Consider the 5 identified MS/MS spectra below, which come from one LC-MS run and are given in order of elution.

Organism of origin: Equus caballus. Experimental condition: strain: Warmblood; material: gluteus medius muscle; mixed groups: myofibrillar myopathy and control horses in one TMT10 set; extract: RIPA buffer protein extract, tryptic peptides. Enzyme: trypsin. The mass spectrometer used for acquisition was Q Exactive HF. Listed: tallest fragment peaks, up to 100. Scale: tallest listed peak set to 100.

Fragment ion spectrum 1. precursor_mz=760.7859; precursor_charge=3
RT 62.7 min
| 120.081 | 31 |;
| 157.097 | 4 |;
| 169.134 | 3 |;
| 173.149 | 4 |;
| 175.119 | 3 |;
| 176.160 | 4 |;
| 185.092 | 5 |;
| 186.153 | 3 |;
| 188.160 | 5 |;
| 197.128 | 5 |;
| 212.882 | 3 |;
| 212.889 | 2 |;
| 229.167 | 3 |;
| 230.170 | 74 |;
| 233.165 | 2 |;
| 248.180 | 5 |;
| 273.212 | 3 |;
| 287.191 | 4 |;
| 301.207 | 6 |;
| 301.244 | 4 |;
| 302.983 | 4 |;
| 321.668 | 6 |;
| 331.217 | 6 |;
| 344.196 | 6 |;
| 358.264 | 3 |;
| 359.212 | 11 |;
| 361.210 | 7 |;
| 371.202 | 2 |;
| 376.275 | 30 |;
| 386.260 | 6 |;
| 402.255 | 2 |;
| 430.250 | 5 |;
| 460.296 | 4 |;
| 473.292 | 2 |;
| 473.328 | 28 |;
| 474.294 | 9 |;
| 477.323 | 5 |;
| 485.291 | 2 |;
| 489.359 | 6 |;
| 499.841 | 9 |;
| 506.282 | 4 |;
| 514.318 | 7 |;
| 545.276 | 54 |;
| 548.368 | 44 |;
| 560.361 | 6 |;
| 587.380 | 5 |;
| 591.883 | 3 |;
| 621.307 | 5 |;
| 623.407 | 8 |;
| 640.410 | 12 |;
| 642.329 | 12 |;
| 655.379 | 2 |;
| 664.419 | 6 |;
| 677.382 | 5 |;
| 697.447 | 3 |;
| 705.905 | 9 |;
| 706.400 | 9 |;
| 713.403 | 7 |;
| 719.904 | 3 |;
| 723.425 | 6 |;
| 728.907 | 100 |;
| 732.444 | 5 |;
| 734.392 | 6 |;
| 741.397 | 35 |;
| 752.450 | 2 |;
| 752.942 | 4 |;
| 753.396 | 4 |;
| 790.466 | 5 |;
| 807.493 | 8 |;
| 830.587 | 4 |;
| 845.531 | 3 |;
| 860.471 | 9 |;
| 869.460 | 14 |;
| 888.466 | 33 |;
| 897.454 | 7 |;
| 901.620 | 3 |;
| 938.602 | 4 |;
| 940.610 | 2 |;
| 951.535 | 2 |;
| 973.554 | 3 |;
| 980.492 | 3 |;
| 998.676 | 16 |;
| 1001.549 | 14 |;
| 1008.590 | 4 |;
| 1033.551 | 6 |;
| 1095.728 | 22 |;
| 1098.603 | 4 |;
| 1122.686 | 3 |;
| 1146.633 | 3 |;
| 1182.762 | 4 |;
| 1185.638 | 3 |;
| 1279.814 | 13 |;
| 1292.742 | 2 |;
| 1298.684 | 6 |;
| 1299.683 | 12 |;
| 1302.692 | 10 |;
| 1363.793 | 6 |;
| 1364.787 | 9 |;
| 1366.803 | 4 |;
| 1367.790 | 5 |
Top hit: (+229.16)-AEDPVFLPSPPAK(+229.16)PK(+229.16), 0.99
PTMs: a TMT 6/10/11-plex tag on the N-terminus, a TMT 6/10/11-plex tag on K13 and a TMT 6/10/11-plex tag on K15 | Observed mass: 2279.336 Da
Interpreted peaks:
230.170 → cleaved tag
545.276 → b3
548.368 → y6++
741.397 → b5
888.466 → b6
120.081 → imm(F)
376.275 → y1
473.328 → y2
1095.728 → y6
998.676 → y5
1001.549 → b7
1279.814 → y8
642.329 → b4
640.410 → y8++
860.471 → a6
499.841 → y5++
623.407 → int. PPAK(+229.16)
807.493 → int. PSPPAK(+229.16)
713.403 → a5
344.196 → int. PVF
301.207 → b1
430.250 → b2
185.092 → int. PS
197.128 → int. PV
1098.603 → b8
1182.762 → y7
157.097 → int. PS-CO
830.587 → y3
273.212 → a1
358.264 → y1-H2O
973.554 → a7
1185.638 → b9
901.620 → y4
591.883 → y7++
169.134 → int. PV-CO
402.255 → a2
Likely co-fragmented peptide: (+229.16)-GVQYLNEIK(+229.16) [z=2] - b2 386.260, y2 489.359, b3 514.318, b4 677.382, y4 732.444, b5 790.466, y5 845.531, y6 1008.590, b7 1033.551, b8 1146.633

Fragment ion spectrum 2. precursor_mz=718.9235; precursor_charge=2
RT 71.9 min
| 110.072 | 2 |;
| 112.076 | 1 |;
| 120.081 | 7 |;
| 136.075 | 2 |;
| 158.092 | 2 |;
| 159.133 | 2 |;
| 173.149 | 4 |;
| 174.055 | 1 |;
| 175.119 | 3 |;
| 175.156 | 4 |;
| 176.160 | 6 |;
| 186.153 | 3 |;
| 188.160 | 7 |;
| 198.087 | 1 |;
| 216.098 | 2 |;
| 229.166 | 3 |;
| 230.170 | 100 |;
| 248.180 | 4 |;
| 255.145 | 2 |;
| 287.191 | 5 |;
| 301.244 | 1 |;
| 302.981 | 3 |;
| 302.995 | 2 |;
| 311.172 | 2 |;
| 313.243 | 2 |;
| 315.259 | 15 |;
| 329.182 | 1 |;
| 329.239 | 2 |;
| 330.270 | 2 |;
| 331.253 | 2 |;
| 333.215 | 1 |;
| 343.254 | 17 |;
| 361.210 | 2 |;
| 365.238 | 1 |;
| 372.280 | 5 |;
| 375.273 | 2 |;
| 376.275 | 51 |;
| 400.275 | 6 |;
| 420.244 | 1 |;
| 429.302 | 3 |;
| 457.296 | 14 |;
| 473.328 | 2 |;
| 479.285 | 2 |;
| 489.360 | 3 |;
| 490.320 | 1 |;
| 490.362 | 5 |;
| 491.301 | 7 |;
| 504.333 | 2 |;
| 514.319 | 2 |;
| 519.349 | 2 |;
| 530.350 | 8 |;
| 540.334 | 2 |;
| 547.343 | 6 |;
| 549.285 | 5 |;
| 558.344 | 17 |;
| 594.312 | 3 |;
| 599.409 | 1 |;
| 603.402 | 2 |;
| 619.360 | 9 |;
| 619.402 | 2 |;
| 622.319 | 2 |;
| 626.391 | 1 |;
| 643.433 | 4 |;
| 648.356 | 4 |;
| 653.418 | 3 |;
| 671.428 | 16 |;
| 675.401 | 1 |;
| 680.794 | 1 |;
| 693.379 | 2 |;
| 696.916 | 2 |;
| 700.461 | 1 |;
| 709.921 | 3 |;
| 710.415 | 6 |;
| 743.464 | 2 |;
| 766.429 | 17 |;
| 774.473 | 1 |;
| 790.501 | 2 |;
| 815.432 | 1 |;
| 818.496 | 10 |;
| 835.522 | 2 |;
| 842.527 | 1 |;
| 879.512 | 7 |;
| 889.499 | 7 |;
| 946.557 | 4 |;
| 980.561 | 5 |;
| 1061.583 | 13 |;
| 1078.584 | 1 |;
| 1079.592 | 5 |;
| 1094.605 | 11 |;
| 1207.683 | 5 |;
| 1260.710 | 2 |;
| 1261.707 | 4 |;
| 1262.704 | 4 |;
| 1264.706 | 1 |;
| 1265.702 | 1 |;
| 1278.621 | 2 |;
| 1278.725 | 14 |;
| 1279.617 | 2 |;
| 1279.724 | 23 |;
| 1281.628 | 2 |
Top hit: (+229.16)-LNTLFQDK(+229.16), 0.99
PTMs: a TMT 6/10/11-plex tag on the N-terminus and a TMT 6/10/11-plex tag on K8 | Observed mass: 1435.832 Da
Interpreted peaks:
230.170 → cleaved tag
376.275 → y1
558.344 → b3
343.254 → b1
766.429 → y4
671.428 → b4
315.259 → a1
457.296 → b2
1061.583 → b7
1094.605 → y7
818.496 → b5
619.360 → y3
530.350 → a3
879.512 → y5
491.301 → y2
120.081 → imm(F)
710.415 → p-NH3++
980.561 → y6
946.557 → b6
643.433 → a4
653.418 → b4-H2O
709.921 → p-H2O++
429.302 → a2
540.334 → b3-H2O
216.098 → int. NT
311.172 → int. NTL-H2O
790.501 → a5
329.182 → int. NTL
198.087 → int. NT-H2O

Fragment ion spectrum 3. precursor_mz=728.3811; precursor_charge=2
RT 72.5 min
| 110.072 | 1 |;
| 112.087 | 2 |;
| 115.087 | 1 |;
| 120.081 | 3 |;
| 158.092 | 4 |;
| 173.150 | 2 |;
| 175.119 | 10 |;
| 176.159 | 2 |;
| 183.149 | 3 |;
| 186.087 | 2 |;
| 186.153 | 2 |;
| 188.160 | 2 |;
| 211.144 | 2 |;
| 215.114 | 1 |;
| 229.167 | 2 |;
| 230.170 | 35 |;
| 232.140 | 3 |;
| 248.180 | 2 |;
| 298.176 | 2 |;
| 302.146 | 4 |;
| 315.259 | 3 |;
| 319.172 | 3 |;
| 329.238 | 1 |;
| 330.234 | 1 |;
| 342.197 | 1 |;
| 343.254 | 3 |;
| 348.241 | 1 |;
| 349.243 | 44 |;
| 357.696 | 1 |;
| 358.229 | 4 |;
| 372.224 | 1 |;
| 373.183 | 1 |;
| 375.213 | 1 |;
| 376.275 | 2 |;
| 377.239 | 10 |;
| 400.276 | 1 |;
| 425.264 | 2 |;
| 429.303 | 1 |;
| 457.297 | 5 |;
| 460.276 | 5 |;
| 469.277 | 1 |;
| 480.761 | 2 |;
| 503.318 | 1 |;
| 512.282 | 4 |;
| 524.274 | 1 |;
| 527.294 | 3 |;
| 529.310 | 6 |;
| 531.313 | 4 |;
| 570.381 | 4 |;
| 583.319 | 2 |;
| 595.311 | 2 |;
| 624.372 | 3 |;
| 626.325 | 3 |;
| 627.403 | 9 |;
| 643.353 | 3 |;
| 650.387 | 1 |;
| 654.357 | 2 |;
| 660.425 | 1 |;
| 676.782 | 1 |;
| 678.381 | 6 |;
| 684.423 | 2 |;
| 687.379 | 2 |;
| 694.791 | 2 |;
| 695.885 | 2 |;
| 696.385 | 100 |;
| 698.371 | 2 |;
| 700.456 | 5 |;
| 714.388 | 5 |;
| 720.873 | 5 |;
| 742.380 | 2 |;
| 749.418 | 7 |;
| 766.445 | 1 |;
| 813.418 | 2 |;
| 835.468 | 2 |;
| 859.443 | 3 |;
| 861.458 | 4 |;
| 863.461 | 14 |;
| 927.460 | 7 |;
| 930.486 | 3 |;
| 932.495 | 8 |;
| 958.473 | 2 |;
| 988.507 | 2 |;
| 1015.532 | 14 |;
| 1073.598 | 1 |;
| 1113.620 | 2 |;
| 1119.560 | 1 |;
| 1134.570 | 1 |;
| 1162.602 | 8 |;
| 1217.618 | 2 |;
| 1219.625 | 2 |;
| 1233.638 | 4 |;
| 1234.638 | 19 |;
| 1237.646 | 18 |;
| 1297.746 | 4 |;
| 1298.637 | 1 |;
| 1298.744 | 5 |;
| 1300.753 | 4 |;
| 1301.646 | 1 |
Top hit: (+229.16)-FM(+15.99)AFANPLSGR, 0.99
PTMs: a TMT 6/10/11-plex tag on the N-terminus and oxidation on M2 | Observed mass: 1454.748 Da
Interpreted peaks:
696.385 → y7-H2O
349.243 → a1
230.170 → cleaved tag
863.461 → b6-CH4SO
1015.532 → y10-CH4SO
377.239 → b1
175.119 → y1
932.495 → y9
927.460 → b6
749.418 → b5-CH4SO
529.310 → y5
678.381 → b4-CH4SO
714.388 → y7
460.276 → b2-CH4SO
531.313 → b3-CH4SO
861.458 → y8
158.092 → y1-NH3
512.282 → y5-NH3
302.146 → y3-NH3
232.140 → y2
120.081 → imm(F)
183.149 → int. PL-CO
626.325 → y6-NH3
643.353 → y6
319.172 → y3
595.311 → b3
211.144 → int. PL
742.380 → b4
813.418 → b5
298.176 → int. PLS
112.087 → imm(R-NH3)
186.087 → int. AN
524.274 → b2
215.114 → y2-NH3
1073.598 → b8-CH4SO
357.696 → y7++

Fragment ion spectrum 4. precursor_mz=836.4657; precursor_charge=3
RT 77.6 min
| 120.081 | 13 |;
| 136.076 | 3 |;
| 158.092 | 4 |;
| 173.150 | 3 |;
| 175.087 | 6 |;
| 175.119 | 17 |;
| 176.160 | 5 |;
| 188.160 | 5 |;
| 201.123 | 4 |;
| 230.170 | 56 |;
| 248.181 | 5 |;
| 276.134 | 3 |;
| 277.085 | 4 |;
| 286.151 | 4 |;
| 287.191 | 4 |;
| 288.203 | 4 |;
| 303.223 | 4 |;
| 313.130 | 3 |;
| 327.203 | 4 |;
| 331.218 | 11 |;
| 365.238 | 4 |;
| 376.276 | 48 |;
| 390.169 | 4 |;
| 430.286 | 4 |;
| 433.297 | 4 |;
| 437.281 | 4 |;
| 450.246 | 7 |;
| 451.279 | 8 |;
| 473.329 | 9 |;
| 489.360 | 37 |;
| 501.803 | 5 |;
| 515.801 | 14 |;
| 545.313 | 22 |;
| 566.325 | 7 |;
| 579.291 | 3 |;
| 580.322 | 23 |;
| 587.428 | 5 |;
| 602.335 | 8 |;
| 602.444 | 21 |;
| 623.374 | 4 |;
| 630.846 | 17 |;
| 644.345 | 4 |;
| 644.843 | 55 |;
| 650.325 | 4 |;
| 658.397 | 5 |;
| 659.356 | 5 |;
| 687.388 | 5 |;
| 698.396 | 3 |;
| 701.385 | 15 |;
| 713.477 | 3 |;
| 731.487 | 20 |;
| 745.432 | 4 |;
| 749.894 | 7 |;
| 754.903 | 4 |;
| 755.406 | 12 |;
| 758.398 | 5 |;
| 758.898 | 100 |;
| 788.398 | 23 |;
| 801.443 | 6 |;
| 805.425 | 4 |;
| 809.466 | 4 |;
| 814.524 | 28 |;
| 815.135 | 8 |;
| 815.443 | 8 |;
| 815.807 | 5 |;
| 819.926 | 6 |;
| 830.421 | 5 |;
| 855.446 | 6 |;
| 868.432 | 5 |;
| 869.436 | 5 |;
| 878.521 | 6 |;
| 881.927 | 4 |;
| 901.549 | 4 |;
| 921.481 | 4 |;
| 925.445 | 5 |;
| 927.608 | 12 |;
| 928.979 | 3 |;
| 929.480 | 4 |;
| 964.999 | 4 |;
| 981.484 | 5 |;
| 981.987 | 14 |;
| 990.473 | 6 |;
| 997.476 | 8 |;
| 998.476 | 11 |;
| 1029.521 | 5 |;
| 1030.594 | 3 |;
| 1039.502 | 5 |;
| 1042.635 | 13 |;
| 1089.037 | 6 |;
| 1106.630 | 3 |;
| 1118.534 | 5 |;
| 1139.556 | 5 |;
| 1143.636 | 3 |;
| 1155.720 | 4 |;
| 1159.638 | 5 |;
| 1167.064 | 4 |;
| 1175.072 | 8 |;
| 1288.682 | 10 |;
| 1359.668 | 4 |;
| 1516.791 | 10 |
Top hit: (+229.16)-K(+229.16)GAGEEEEIDIM(+15.99)ELLK(+229.16), 0.99
PTMs: a TMT 6/10/11-plex tag on the N-terminus, a TMT 6/10/11-plex tag on K1, oxidation on M12 and a TMT 6/10/11-plex tag on K16 | Observed mass: 2506.375 Da
Interpreted peaks:
758.898 → b10++
230.170 → cleaved tag
644.843 → b8++
376.276 → y1
489.360 → y2
814.524 → y5-CH4SO
580.322 → b7++
602.444 → y3
731.487 → y4
701.385 → b9++
515.801 → b6++
1042.635 → y7-CH4SO
927.608 → y6-CH4SO
1516.791 → b10
1288.682 → b8
451.279 → b5++
815.443 → b11++
815.135 → p-CH4SO+++
749.894 → b10-H2O++
878.521 → y5
1159.638 → b7
587.428 → b1
390.169 → int. IM(+15.99)E
277.085 → int. M(+15.99)E
1155.720 → y8-CH4SO
901.549 → b5
1030.594 → b6
1106.630 → y7
713.477 → y4-H2O

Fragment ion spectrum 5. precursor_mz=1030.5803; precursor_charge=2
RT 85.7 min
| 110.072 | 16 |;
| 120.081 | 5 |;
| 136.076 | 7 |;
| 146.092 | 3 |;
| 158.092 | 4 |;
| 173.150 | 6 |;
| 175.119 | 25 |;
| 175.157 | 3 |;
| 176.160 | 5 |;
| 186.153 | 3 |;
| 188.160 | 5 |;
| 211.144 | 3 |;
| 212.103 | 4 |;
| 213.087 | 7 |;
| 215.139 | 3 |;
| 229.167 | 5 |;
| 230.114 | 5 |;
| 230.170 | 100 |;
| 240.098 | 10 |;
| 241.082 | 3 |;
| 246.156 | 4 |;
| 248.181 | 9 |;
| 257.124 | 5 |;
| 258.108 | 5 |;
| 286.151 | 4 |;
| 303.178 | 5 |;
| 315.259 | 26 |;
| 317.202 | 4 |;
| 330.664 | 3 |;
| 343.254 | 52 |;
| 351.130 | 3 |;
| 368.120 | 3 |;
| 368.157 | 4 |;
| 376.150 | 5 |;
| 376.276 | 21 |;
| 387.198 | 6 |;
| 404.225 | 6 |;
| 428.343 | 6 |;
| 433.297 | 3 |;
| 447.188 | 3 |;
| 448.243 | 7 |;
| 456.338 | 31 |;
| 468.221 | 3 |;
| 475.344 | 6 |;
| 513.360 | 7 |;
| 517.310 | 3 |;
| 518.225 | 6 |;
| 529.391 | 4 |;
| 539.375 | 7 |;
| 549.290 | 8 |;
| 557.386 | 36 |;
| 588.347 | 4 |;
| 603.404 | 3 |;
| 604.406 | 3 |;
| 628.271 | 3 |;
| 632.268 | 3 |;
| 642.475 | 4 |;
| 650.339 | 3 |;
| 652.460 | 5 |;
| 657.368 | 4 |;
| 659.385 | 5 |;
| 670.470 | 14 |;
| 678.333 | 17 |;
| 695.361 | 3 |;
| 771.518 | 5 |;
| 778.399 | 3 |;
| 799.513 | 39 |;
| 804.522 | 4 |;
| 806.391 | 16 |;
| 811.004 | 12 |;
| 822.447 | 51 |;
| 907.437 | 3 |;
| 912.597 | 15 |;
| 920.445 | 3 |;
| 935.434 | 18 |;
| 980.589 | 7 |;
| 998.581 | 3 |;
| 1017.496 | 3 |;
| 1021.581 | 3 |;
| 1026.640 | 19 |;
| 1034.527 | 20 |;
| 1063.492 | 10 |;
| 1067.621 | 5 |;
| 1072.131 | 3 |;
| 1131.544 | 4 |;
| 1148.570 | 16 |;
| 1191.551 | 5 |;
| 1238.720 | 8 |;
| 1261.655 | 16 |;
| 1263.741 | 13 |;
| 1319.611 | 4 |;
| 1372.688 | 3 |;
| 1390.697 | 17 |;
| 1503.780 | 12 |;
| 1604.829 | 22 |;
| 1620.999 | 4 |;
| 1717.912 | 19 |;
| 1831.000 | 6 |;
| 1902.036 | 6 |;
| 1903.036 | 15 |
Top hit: (+229.16)-LLTIEINPDYAAITQR, 0.99
PTMs: a TMT 6/10/11-plex tag on the N-terminus | Observed mass: 2059.146 Da
Interpreted peaks:
230.170 → cleaved tag
343.254 → b1
822.447 → y7
799.513 → b5
557.386 → b3
456.338 → b2
315.259 → a1
175.119 → y1
1604.829 → y14
1034.527 → y9
1026.640 → b7
1717.912 → y15
1390.697 → y12
1261.655 → y11
1148.570 → y10
912.597 → b6
670.470 → b4
1503.780 → y13
1238.720 → b9
136.076 → imm(Y)
539.375 → b3-H2O
213.087 → int. PD
518.225 → int. PDYAA
428.343 → a2
387.198 → y3-NH3
404.225 → y3
652.460 → b4-H2O
230.114 → int. TQ
771.518 → a5
303.178 → y2
659.385 → y6
376.150 → int. PDY
1131.544 → y10-NH3
158.092 → y1-NH3
642.475 → a4
212.103 → int. NP
588.347 → y5
529.391 → a3
286.151 → y2-NH3
1021.581 → p-H2O++
517.310 → y4
215.139 → int. LT
1372.688 → y12-H2O
447.188 → int. PDYA
920.445 → y8-NH3
1017.496 → y9-NH3